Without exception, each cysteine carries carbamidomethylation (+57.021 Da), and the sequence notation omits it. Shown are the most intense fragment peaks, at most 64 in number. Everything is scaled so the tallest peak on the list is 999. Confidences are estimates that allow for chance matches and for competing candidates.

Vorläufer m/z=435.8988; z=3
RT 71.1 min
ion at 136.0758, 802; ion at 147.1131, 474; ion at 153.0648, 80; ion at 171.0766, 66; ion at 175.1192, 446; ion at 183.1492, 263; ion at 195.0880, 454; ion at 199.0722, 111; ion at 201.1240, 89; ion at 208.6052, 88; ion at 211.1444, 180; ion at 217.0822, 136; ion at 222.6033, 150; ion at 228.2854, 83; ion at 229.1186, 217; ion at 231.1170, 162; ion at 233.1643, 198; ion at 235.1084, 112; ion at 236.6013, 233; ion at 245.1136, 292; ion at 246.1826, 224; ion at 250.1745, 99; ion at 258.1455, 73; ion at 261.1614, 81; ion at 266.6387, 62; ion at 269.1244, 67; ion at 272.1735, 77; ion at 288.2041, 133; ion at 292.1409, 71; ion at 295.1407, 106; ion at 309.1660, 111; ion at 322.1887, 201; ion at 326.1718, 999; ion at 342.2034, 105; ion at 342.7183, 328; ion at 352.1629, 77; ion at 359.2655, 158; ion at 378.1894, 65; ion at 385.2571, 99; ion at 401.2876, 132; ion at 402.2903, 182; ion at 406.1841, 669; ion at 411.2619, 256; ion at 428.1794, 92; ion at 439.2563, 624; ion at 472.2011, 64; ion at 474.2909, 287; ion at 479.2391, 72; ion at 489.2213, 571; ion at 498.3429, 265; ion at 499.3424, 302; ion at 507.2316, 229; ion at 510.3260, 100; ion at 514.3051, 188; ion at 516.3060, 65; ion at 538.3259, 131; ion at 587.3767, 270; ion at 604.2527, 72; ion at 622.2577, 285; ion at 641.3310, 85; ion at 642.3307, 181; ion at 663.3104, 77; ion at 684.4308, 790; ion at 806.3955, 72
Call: HGPNTDPLDLVK
Conf.: 99%
Mods: none
Elemental formula: C57H92N16O19
Monoisotopic mass: 1304.6725 Da
Error: +1.6 ppm
Intensity explained: 53%
Bond coverage: 10 of 11
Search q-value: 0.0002
From protein: Glutathione peroxidase (gpx, Q4H1F9)
What each peak is: y(1) (147.11) | b(2) (195.09) | b(5)-H2O++ (245.11) | y(2) (246.18) | internal-GPN (269.12) | b(3) (292.14) | internal-DPL (326.17) | internal-LDL (342.20) | y(6)++ (342.72) | y(3) (359.27) | a(4) (378.19) | b(4) (406.18) | internal-PNTD (428.18) | internal-PLDL (439.26) | y(4) (474.29) | a(5) (479.24) | b(5)-H2O (489.22) | b(5) (507.23) | internal-PLDLV (538.33) | y(5) (587.38) | b(6)-H2O (604.25) | b(6) (622.26) | y(6) (684.43)

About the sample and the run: Organism: Bombyx mori. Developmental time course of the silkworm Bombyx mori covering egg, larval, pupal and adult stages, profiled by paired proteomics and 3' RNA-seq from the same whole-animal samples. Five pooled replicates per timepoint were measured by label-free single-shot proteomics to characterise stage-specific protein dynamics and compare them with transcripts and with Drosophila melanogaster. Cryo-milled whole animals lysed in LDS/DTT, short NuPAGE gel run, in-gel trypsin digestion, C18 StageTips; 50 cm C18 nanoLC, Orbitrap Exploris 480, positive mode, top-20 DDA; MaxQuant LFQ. Conditions of this sample: material: whole animal; time: egg, freshly laid (white); stage: egg. The peptides result from digestion with trypsin. These are HCD spectra acquired on Orbitrap Exploris 480.